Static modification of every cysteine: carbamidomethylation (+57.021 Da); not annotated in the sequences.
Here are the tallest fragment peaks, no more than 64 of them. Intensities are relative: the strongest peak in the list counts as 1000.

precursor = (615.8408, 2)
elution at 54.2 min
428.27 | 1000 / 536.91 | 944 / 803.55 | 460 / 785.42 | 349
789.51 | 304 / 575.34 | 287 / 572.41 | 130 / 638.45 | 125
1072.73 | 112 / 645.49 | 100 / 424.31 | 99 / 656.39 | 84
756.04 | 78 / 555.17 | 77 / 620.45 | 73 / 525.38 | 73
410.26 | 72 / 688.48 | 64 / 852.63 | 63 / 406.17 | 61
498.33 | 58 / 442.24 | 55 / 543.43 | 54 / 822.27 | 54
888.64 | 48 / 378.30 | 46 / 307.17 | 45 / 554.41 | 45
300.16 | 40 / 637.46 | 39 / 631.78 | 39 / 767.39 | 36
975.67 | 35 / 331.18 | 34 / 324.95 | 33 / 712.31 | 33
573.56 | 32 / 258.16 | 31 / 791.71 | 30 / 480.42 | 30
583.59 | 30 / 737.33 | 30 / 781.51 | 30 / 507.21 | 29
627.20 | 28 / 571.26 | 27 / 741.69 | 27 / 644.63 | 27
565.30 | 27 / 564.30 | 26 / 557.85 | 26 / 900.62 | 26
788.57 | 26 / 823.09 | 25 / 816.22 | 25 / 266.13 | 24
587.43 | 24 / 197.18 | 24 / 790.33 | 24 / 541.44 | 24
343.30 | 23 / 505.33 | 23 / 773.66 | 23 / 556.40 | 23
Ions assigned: y(3) at 331.18, b(4) at 343.30, y(4)-H2O at 410.26, b(5)-H2O at 424.31, y(4) at 428.27, b(5) at 442.24, b(6)-H2O at 525.38, y(10)²⁺ at 536.91, b(6) at 543.43, y(11)²⁺ at 572.41, y(5) at 575.34, b(7)-H2O at 638.45, b(7) at 656.39, y(6) at 688.48, b(8)-H2O at 785.42, y(7) at 789.51, y(7) iso1 at 790.33, b(8) at 803.55, y(8) at 888.64, b(9) at 900.62, y(9) at 975.67, y(10) at 1072.73
First choice: SAPSVTLFPPSK [99%]
Modifications: none
Formula: C57H91N13O17
Monoisotopic mass: 1229.6656 Da
Error: +1.2 ppm
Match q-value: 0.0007
Species: Ovis aries

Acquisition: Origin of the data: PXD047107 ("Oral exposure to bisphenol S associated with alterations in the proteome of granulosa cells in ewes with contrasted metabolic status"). Species of origin: Ovis aries. The sample: strain: Ile-de-France; material: granulosa cells from preovulatory follicles; fraction: gel band 3. Protease: trypsin. The measurements were made on LTQ Orbitrap Velos. Low-resolution MS/MS; allow 0.5 m/z on fragment masses.